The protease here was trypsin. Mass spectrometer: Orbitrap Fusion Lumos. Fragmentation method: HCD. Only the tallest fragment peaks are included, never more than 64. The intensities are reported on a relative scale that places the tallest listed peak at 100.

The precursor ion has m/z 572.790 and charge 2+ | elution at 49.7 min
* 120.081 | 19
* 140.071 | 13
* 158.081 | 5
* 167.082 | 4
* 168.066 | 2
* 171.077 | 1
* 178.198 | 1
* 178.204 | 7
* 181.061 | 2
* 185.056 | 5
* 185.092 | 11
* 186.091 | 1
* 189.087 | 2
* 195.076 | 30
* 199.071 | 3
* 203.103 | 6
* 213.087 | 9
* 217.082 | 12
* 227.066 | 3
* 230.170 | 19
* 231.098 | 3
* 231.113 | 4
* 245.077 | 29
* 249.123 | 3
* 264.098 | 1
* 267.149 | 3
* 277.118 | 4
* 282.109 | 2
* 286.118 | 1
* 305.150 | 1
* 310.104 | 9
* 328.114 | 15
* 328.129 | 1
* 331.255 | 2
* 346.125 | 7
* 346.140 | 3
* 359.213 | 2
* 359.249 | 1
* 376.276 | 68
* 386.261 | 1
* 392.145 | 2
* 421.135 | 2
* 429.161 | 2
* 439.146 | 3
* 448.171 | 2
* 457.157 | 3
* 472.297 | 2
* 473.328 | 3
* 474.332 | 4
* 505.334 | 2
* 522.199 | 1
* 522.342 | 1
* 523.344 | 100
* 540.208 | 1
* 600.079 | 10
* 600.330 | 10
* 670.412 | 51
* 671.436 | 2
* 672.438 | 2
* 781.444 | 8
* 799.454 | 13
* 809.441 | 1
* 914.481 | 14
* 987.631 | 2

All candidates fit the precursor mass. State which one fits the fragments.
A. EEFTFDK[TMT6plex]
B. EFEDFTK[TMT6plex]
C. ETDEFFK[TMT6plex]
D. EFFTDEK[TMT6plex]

Pick C, ETDEFFK[TMT6plex]. b and y ions matched to peaks: 1 for A, 2 for B, 7 for C and 2 for D.

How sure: confident
Explained peaks: [(376.276, "y_1"), (523.344, "y_2"), (670.412, "y_3"), (799.454, "y_4"), (914.481, "y_5"), (231.098, "b_2"), (346.125, "b_3"), (359.249, "y_1-NH3"), (505.334, "y_2-H2O"), (781.444, "y_4-H2O"), (213.087, "b_2-H2O"), (328.114, "b_3-H2O"), (457.157, "b_4-H2O"), (203.103, "a_2"), (189.087, "int(TD-CO)"), (199.071, "int(TD-H2O)"), (217.082, "int(TD)"), (227.066, "int(DE-H2O)"), (245.077, "int(DE)"), (249.123, "int(EF-CO)"), (277.118, "int(EF)"), (392.145, "int(DEF)"), (120.081, "imm F"), (230.170, "tag ion")]